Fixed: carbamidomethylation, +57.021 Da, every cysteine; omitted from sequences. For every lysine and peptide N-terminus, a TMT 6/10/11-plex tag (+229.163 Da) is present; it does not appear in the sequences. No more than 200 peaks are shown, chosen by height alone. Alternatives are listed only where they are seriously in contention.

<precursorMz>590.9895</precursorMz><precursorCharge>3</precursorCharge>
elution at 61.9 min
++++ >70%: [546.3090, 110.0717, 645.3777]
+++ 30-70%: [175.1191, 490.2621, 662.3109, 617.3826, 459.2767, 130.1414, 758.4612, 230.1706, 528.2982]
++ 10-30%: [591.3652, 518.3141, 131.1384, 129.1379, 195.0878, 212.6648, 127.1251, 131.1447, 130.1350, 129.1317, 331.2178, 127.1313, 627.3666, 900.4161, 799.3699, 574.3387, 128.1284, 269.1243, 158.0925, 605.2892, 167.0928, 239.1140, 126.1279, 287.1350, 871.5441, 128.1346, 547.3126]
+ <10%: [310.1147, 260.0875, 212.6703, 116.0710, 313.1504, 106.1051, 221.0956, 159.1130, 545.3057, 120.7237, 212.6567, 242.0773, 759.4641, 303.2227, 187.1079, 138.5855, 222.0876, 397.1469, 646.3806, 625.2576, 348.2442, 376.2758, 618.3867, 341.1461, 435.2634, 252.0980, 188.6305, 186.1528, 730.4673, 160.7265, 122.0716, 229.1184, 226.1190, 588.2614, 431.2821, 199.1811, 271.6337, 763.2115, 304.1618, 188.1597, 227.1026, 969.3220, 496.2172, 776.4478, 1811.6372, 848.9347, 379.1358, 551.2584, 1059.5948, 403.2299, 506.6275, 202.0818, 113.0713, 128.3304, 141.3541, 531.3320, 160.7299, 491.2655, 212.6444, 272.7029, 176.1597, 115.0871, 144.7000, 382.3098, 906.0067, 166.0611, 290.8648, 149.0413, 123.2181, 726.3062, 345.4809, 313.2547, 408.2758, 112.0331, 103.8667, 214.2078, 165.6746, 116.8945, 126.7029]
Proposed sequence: TQSVLLTHGDSVER - firm
PTMs: only the fixed ones; Molecular formula: C72[13C]4H128N21[15N]O26; Mass error: -0.4 ppm; Explained intensity: 75%; Bonds covered: 13 of 13; Neutral mass: 1769.947 Da
Identified fragments:
immonium H	110.0717
tag reporter	126.1279
tag reporter	127.1251
tag reporter	127.1313
tag reporter	128.1284
tag reporter	128.1346
tag reporter	129.1317
tag reporter	129.1379
tag reporter	130.1350
tag reporter	130.1414
tag reporter	131.1384
tag reporter	131.1447
y_1-17	158.0925
int. SV-28	159.1130
int. HG-28	167.0928
y_1	175.1191
int. SV	187.1079
int. HG	195.0878
int. VE	229.1184
intact tag	230.1706
int. TH	239.1140
int. GDS-18	242.0773
int. GDS	260.0875
y_2-17	287.1350
a_1	303.2227
y_2	304.1618
int. HGD	310.1147
b_1	331.2178
int. HGDS	397.1469
y_3	403.2299
a_2	431.2821
b_2	459.2767
y_4	490.2621
y_4 iso1	491.2655
a_3	518.3141
b_3-18	528.2982
b_3	546.3090
b_3 iso1	547.3126
y_5-17	588.2614
y_5	605.2892
a_4	617.3826
a_4 iso1	618.3867
b_4-18	627.3666
b_4	645.3777
b_4 iso1	646.3806
y_6	662.3109
a_5	730.4673
b_5	758.4612
b_5 iso1	759.4641
y_7	799.3699
b_6	871.5441
y_8	900.4161

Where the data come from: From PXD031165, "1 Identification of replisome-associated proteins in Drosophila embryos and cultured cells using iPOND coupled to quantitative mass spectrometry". The biological material was derived from Drosophila melanogaster. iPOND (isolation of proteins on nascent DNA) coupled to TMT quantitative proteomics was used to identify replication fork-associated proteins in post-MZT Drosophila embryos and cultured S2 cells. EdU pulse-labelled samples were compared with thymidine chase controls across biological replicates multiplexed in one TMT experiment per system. Digested with trypsin. Fragmented using HCD.